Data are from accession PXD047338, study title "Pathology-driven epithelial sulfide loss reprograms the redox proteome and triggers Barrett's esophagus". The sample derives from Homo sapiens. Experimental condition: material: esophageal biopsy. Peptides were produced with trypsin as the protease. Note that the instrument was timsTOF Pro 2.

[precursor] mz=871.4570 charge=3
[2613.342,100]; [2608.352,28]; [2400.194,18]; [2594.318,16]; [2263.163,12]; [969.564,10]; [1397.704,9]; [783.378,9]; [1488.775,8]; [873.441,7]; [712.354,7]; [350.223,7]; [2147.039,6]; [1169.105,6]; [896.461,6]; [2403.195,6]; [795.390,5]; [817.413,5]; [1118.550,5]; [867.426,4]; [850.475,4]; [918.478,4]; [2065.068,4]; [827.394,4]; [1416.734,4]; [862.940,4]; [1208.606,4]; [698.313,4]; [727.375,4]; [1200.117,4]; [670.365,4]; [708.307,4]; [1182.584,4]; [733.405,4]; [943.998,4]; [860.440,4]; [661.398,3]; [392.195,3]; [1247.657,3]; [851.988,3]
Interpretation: VIHDNFGIVEGLM(+15.99)TTVHAITATQ(+0.98)K - possible, 55%; alternatively VIHDNFGIVEGLM(+15.99)TTVHAITATQK at M+1 - unlikely, 20%; alternatively something else - unlikely, 25%
Deamidation and a 13C precursor both add about 1 Da.
Fragment ions (first sequence): 350.223 -> b3 | 392.195 -> b7++ | 712.354 -> b13-H2O++ | 733.405 -> y7 | 783.378 -> b7 | 862.940 -> b16-H2O++ | 896.461 -> b8 | 943.998 -> y18++ | 1169.105 -> b22++ | 1488.775 -> y14 | 2263.163 -> y21 | 2400.194 -> y22